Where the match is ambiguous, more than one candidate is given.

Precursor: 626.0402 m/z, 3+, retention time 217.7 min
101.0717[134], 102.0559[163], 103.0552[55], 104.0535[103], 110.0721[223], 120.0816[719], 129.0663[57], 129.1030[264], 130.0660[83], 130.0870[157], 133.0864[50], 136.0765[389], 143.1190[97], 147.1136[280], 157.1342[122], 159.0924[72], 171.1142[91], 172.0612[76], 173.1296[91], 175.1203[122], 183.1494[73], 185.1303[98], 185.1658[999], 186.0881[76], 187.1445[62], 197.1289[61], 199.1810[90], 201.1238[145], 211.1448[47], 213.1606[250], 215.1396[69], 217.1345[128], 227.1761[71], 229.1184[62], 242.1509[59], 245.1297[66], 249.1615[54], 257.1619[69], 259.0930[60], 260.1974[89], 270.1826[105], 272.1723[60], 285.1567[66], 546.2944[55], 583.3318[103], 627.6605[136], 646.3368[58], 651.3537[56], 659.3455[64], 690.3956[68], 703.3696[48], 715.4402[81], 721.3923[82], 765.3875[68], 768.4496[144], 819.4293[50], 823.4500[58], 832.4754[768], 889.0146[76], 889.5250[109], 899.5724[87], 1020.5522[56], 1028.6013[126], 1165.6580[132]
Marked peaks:
y1 +K 147.1136
y2 +L 260.1974
y3^2+ +L 187.1445
y7 715.4402
y9 +AL 899.5724
y10 +E 1028.6013
y11 +H 1165.6580
y11^2+ 583.3318
y13^2+ +TL 690.3956
y15^2+ +GV 768.4496
y17^2+ +GA 832.4754
y18^2+ +I 889.0146
b2 +VI 213.1606
b3 +G 270.1826
y1-H2O 129.1030
y1-NH3 130.0870
a2 185.1658
int. GA-CO 101.0717
int. GA 129.0663
int. IG-CO 143.1190
int. AL-CO 157.1342
int. IG 171.1142
int. VT-CO 173.1296
int. AL 185.1303
int. GAG 186.0881
int. TL-H2O 197.1289
int. LL-CO 199.1810
int. VT 201.1238
int. TL 215.1396
int. LL 227.1761
int. IGA 242.1509
int. GAGV 285.1567
imm. E 102.0559
imm. H 110.0721
Leading candidate: VIGAGVTLHEALAAAELLK (almost certain)
Elemental formula: C85H146N22O25
Error: +8.4 ppm
From protein: Transketolase (TKT, P29401)
Location: 505-523
Species: Homo sapiens
Order taken from the database: G5-V6, T7-L8, A11-L12, A13-E16

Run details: Sample origin: Homo sapiens. Experimental condition: material: cell line; clinical group: cervical cancer; strain: ME180C13. The technique used to fragment the peptides was HCD.